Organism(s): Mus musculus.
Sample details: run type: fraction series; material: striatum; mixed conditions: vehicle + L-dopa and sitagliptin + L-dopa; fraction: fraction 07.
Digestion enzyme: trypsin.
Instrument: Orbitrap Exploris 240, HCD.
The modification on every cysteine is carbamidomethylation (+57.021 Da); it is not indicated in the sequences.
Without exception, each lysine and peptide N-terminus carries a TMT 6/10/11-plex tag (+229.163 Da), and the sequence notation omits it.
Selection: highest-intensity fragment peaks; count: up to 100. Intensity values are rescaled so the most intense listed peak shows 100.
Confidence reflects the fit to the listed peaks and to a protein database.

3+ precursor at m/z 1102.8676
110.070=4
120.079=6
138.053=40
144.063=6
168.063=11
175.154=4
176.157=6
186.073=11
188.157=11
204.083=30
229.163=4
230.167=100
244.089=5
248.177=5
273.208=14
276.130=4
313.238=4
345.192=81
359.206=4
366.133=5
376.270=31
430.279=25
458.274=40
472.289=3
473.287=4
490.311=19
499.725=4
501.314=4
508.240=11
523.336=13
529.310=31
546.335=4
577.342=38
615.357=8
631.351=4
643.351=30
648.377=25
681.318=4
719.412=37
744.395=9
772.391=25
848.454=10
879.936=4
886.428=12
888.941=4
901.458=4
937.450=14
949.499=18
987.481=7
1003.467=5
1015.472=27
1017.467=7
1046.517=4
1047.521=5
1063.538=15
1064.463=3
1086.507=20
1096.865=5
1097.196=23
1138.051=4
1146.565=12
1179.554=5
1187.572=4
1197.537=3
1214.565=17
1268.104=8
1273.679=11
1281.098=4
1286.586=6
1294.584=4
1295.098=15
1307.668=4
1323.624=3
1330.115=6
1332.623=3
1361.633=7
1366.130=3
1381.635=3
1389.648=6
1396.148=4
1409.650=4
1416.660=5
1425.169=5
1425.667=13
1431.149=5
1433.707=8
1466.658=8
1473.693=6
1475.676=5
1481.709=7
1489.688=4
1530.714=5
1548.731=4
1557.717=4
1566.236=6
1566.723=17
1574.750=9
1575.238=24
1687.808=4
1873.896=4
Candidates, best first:
1. DIANENEAQFQIRDCPLNTEAASNK | 99%
Modified residues: only the fixed ones; Chemical formula: C133[13C]8H226N38[15N]2O49S; Calculated mass: 3305.6352 Da; Mass error: -16.4 ppm; Share of listed intensity explained: 71%; Backbone bonds with an ion: 22 of 24; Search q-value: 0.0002; From protein: AP-1 complex subunit beta-1 (Ap1b1, O35643); Taxon: Mus musculus; Neutral mass: 3305.581 Da; Order taken from the database: I12-R13, P16-L17
Peak annotations: 120.079 (immonium F); 230.167 (tag ion); 244.089 (int. NE); 276.130 (int. QF); 345.192 (b1); 376.270 (y1); 430.279 (a2); 458.274 (b2); 473.287 (y2-NH3); 490.311 (y2); 501.314 (a3); 529.310 (b3); 577.342 (y3); 615.357 (a4); 631.351 (y4-NH3); 643.351 (b4); 648.377 (y4); 719.412 (y5); 744.395 (a5); 772.391 (b5); 848.454 (y6); 879.936 (b13²⁺); 886.428 (b6); 937.450 (b14²⁺); 949.499 (y7); 987.481 (a7); 1015.472 (b7); 1017.467 (b15²⁺); 1046.517 (y8-NH3); 1047.521 (y8-NH3+i); 1063.538 (y8); 1086.507 (b8); 1096.865 (p-H2O³⁺); 1097.196 (p-NH3³⁺); 1138.051 (y18-NH3²⁺); 1146.565 (y18²⁺); 1179.554 (b18²⁺); 1197.537 (b9-NH3); 1214.565 (b9); 1268.104 (y20²⁺); 1273.679 (y10); 1294.584 (b20²⁺); 1323.624 (y21-H2O²⁺); 1330.115 (b21²⁺); 1332.623 (y21²⁺); 1361.633 (b10); 1389.648 (y22²⁺); 1416.660 (y23-NH3²⁺); 1425.169 (y23²⁺); 1425.667 (y23²⁺+i); 1433.707 (y11); 1481.709 (y24²⁺); 1489.688 (b11); 1530.714 (y12-H2O); 1548.731 (y12); 1687.808 (y13-NH3); 1873.896 (b14)